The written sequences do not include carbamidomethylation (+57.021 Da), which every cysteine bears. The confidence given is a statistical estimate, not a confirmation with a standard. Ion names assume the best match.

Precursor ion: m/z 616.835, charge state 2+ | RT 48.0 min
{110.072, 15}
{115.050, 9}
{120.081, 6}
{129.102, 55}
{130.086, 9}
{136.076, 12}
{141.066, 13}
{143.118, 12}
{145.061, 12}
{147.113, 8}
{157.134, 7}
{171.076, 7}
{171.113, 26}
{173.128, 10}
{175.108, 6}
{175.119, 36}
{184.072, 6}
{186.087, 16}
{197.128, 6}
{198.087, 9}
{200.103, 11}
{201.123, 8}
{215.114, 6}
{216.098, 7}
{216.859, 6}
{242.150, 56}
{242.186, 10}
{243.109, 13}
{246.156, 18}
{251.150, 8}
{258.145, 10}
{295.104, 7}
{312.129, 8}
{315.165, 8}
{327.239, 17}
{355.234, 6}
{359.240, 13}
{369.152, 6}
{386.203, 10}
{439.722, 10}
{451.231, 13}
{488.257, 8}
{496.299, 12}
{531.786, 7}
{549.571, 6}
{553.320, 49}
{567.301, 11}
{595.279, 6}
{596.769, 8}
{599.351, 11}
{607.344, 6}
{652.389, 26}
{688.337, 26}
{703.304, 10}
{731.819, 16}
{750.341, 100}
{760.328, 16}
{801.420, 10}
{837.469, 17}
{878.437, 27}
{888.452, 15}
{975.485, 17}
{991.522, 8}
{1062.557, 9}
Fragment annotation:
175.119	y1+ +R
451.231	y3+ +FE
750.341	y6+ +PSD
878.437	y7+ +K
439.722	y7++
991.522	y8+ +I
1062.557	y9+ +A
531.786	y9++
567.301	y10++ +A
171.113	b2+ +VA
242.150	b3+ +A
355.234	b4+ +I
143.118	a2+
327.239	a4+
120.081	immonium F
Peptide candidates:
1. VAAIKPSDFER, 0.99
Mods: none
Calculated mass: 1231.6561 Da
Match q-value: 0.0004
Protein match: 5-methyltetrahydropteroyltriglutamate--homocysteine S-methyltransferase (A0A0F7SQW7)
Taxon: Phaffia rhodozyma
Measured neutral mass: 1231.655 Da

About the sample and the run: The analysed material came from Phaffia rhodozyma. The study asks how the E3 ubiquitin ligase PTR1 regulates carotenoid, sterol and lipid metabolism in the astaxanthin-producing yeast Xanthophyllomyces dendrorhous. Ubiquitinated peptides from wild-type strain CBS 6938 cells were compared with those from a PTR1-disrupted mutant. Conditions of this sample: strain: CBS 6938; material: cells; time: 12 h culture; extract: K-ε-GG ubiquitin remnant peptide enrichment. Protease used: trypsin. MS/MS on Q Exactive HF-X, fragmentation by HCD.